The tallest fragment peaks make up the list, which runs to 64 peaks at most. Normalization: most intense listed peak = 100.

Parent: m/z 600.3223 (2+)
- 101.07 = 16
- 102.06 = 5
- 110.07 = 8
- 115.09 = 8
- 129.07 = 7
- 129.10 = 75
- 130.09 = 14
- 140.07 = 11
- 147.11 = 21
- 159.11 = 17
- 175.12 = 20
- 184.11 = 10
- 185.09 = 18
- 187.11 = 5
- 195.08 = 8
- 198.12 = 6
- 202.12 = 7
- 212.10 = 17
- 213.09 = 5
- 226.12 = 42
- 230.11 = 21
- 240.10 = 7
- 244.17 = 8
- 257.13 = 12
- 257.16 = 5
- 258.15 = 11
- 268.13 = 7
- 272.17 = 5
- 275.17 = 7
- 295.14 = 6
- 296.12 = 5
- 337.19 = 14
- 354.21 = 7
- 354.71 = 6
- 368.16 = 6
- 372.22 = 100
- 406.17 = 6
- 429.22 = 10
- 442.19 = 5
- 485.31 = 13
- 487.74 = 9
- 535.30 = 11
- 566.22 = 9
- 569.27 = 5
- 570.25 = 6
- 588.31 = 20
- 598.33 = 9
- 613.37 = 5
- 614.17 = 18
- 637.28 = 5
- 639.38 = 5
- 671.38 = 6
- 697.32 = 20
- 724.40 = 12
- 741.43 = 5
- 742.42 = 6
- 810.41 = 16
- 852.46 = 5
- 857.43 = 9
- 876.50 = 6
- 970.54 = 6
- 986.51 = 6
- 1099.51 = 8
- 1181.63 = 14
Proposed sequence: QTTQQQLPQK 99%
Mods: none
Monoisotopic mass: 1198.6306 Da
Mass error: -0.5 ppm
Explained intensity: 50%
Cleavages seen: 7 of 9
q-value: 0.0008
Protein match: Splicing factor 3A subunit 1 (SF3A1, Q15459)
Neutral mass: 1198.630 Da
Residues whose order the peaks leave open: Q1-T2, T3-Q4
Identified fragments: y3 at 372.22, y1-18 at 129.10, b2 at 230.11, y1 at 147.11, b6-18 at 697.32, b2-18 at 212.10, a1 at 101.07, b7-18 at 810.41, y1-17 at 130.09, y4 at 485.31, y6-17 at 724.40, y2-17 at 258.15, y2 at 275.17, y3-18 at 354.21, a2 at 202.12, y8 at 970.54, b5-17 at 570.25, y7-17 at 852.46, y6 at 741.43, b2-17 at 213.09, y2-18 at 257.16, b4-17 at 442.19, b5-18 at 569.27, y5 at 613.37

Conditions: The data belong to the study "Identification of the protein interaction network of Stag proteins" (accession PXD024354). Taxonomy: Homo sapiens. Recorded for this sample: strain: HCT116 RAD21-mAID-mClover OsTIR1; material: chromatin-bound protein immunoprecipitate. Protease for the digest: trypsin. Recorded on Q Exactive. Charge deconvolution was applied to those fragments whose charge was readable.